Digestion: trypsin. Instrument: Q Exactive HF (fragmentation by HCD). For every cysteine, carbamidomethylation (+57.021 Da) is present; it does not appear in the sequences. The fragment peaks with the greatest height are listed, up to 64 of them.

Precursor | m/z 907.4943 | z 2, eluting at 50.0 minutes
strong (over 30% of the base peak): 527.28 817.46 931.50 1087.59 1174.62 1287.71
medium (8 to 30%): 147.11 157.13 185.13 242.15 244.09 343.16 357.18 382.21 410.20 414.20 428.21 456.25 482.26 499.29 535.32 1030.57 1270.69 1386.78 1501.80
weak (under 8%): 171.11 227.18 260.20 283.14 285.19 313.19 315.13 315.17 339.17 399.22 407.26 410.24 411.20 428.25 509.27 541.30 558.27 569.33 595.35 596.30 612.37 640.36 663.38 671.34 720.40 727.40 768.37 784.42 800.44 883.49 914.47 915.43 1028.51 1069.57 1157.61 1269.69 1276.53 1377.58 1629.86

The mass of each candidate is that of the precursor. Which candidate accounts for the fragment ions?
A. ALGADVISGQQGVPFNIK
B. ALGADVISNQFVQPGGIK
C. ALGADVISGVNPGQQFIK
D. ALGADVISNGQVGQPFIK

Best fit: C
Matched ions (b and y): 17 for A, 15 for B, 24 for C and 16 for D.

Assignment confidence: 99%
Labelled peaks: {"1174.62": "y11", "817.46": "y7", "1287.71": "y12", "931.50": "y8", "1087.59": "y10", "527.28": "b6", "428.21": "b5", "242.15": "b3", "499.29": "a6", "410.20": "b5-H2O", "157.13": "a2", "185.13": "b2", "1386.78": "y13", "357.18": "int. LGAD", "1501.80": "y14", "343.16": "int. GADV", "1030.57": "y9", "244.09": "int. GAD", "1270.69": "y12-NH3", "147.11": "y1", "535.32": "y4", "1269.69": "y12-H2O", "509.27": "b6-H2O", "640.36": "b7", "612.37": "a7", "285.19": "a4", "720.40": "y6", "914.47": "y8-NH3", "313.19": "b4", "558.27": "int. PGQQF", "407.26": "y3", "260.20": "y2", "1629.86": "y16", "411.20": "int. PGQQ", "784.42": "b9", "883.49": "b10", "283.14": "int. PGQ", "171.11": "int. LG", "663.38": "y5", "727.40": "b8", "800.44": "y7-NH3", "399.22": "int. ADVI"}